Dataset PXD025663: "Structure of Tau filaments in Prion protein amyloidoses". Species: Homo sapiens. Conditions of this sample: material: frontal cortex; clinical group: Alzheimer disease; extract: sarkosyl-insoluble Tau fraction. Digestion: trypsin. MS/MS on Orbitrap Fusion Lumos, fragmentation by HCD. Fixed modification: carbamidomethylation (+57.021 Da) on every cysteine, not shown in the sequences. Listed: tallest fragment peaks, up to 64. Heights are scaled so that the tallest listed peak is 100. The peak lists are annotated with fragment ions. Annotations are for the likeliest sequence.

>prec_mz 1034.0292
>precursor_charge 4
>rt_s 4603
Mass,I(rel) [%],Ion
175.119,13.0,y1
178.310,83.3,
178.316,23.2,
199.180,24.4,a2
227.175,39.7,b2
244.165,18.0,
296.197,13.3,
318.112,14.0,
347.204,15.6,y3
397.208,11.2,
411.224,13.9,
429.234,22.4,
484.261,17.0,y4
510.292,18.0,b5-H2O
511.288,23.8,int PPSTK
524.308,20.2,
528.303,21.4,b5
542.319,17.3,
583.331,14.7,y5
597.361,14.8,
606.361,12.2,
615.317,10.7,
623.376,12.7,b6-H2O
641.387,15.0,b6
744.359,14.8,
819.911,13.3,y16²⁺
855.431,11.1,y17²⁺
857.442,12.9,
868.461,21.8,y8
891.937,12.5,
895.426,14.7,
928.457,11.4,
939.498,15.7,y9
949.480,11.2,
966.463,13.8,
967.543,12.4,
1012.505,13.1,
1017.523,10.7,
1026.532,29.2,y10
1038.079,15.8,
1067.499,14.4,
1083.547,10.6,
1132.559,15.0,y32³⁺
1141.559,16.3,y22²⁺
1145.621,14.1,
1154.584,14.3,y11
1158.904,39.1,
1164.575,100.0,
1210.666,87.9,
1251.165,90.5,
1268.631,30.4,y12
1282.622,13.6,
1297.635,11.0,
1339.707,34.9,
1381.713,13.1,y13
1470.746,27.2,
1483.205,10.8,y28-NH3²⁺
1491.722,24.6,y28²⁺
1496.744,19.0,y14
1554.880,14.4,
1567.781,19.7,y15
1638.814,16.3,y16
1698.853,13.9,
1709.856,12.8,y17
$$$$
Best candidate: LLVDSLPPSTKPFQEAQSELN(deam)QAAADLNQSAGEVVHATR
Est. probability: 35%
Runners-up: LLVDSLPPSTKPFQEAQSELNQAAADLNQSAGEVVHATR selected as M+1, 35%; LLVDSLPPSTKPFQEAQSELNQ(deam)AAADLNQSAGEVVHATR, 15%
Observed mass: 4132.088 Da